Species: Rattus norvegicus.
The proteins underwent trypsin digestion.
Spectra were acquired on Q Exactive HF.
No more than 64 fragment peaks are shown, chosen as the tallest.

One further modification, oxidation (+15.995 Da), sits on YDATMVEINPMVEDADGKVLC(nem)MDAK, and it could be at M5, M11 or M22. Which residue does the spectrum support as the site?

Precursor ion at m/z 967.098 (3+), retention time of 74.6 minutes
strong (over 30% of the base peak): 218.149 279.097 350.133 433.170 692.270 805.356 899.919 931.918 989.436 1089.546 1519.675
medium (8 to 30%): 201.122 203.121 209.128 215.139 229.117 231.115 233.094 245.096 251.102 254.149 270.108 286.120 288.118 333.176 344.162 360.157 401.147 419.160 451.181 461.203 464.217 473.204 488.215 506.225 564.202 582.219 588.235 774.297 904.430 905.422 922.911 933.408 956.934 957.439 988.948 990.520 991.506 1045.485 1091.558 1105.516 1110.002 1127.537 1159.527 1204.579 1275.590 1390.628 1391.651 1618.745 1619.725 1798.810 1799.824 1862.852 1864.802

A modification at M11 accounts for y16++ at 931.918, y17++ at 988.948 and y16 at 1862.852, whereas one at M5 does not. The ions y6 at 805.356, y9 at 1089.546 and y13 at 1519.675 fit M11 and not M22. Assigned site M11: YDATMVEINPM(ox)VEDADGKVLC(nem)MDAK.

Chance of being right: 0.99
Fragment ions: y16++ (931.918); b2 (279.097); y16-CH4SO++ (899.919); y2 (218.149); b3 (350.133); b4-H2O (433.170); y9 (1089.546); y13 (1519.675); y6 (805.356); b18-H2O++ (989.436); y5 (692.270); y17++ (988.948); y16 (1862.852); internal PM(ox) (245.096); y11 (1275.590); internal TM (233.094); a2 (251.102); y12 (1390.628); b4 (451.181); internal VE (229.117); y7 (904.430); y10 (1204.579); internal MVE (360.157); internal PM(ox)V (344.162); y14 (1618.745); y17-CH4SO++ M+1 (957.439); internal DAT-H2O (270.108); b5-H2O (564.202); internal DAT (288.118); y19++ (1110.002); internal PM(ox)VED (588.235); y16-H2O++ (922.911); internal MV-CO (203.121); y18++ (1045.485); y20++ (1159.527); y2-NH3 (201.122); y4 (464.217); internal DATM (419.160); internal MV (231.115); y17-CH4SO++ (956.934); b5 (582.219); y3 (333.176); internal PM(ox)VE (473.204); internal TMVE (461.203); y20-CH4SO++ (1127.537)